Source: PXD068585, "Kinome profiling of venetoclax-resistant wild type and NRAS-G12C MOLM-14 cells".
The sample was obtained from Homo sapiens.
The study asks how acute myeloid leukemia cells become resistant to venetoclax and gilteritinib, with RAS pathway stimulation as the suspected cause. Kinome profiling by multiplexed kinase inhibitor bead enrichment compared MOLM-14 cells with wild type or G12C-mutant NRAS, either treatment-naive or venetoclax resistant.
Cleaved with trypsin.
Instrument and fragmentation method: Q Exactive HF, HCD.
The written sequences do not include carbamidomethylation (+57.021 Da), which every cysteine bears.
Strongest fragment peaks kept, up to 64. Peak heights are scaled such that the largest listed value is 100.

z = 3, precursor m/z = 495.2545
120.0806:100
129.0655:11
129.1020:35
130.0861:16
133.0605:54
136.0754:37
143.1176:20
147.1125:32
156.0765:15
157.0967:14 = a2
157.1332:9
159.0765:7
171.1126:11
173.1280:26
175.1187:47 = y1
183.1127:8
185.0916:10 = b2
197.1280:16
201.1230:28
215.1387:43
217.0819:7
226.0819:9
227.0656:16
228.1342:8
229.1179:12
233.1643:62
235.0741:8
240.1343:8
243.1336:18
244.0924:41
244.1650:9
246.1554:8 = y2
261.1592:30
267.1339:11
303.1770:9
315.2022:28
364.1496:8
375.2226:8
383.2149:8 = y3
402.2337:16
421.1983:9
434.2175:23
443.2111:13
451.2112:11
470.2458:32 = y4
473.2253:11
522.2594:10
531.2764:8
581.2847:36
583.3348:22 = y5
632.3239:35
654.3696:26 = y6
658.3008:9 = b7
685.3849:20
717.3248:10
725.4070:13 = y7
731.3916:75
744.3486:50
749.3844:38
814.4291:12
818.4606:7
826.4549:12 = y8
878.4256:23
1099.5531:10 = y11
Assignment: PSSLSADTAALSHAR
Probability: 0.99
Mods: none
Formula: C61H102N20O23
Calculated monoisotopic mass: 1482.7427 Da
Explained intensity: 15%
Protein: Microtubule-associated serine/threonine-protein kinase 3 (MAST3, O60307)
Location: 828-842
Neutral mass: 1482.742 Da